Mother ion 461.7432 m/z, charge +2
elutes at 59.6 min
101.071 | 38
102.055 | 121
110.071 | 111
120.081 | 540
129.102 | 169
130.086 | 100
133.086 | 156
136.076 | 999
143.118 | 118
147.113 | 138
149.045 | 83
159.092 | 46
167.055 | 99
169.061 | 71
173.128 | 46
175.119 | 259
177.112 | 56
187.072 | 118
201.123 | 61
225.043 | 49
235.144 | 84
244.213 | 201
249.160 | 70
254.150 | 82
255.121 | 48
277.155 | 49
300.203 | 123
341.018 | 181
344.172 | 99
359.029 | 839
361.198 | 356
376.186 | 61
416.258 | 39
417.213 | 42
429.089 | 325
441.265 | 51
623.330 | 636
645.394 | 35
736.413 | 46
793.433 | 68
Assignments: 102.06 a1; 136.08 imm. Y; 159.09 imm. W; 169.06 b2-18; 175.12 y1; 187.07 b2; 249.16 internal-IY-28; 277.16 internal-IY; 344.17 y2-17; 361.20 y2; 623.33 y4; 736.41 y5; 793.43 y6
Suggested sequence: EGIYVWR - confident
PTMs: none
Molecular formula: C44H63N11O11
Calculated monoisotopic mass: 921.4709 Da
Mass error: +1.1 ppm
Share of listed intensity explained: 43%
Cleavages seen: 5 of 6
Order taken from the database: Y4-V5

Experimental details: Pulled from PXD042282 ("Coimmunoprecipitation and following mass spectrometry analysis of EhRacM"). The sample material stems from Entamoeba histolytica HM-1:IMSS. Sample details: strain: HM-1:IMSS; material: trophozoites; genotype: HA-EhRacM overexpression; treatment: DSP crosslinking; medium: BIS medium; extract: anti-HA co-immunoprecipitation eluate. Protease used: trypsin. The experiment used Orbitrap Fusion Lumos as its mass spectrometer.